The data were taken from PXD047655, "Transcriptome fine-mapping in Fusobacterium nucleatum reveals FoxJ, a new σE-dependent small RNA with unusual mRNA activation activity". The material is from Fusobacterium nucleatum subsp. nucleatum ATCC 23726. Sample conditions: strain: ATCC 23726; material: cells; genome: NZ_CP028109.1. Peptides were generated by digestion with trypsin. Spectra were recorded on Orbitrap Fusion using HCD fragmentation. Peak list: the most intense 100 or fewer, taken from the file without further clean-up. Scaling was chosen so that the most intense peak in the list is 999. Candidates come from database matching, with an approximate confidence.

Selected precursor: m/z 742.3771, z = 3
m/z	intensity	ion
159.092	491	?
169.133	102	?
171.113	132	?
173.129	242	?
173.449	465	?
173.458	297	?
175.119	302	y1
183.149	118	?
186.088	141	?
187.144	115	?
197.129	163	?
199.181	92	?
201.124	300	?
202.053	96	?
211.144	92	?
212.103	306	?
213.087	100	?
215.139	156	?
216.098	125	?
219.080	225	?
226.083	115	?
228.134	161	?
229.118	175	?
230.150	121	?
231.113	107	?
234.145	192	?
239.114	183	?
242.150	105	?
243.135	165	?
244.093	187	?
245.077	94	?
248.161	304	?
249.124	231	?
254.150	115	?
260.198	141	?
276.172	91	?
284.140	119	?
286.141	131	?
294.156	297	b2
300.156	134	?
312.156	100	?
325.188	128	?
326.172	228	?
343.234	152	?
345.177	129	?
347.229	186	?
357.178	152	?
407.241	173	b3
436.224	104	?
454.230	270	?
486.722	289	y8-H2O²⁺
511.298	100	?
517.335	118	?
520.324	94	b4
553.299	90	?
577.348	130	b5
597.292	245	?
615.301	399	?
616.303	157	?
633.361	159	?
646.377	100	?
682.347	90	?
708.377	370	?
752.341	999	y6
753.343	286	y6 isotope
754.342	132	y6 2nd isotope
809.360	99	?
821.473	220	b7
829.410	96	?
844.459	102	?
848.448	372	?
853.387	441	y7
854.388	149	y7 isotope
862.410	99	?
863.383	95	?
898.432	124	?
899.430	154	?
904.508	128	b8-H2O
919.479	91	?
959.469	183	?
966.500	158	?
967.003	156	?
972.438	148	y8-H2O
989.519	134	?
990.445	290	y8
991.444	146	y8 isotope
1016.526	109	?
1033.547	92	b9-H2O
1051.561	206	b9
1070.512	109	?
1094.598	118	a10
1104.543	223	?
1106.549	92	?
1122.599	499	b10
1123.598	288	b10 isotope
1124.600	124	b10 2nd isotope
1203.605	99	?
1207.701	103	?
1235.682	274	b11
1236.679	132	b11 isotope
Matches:
  VH(+57.02)LLGMLTEAIHTPFMSDR (prob. 70%)
Precursor neutral mass: 2224.109 Da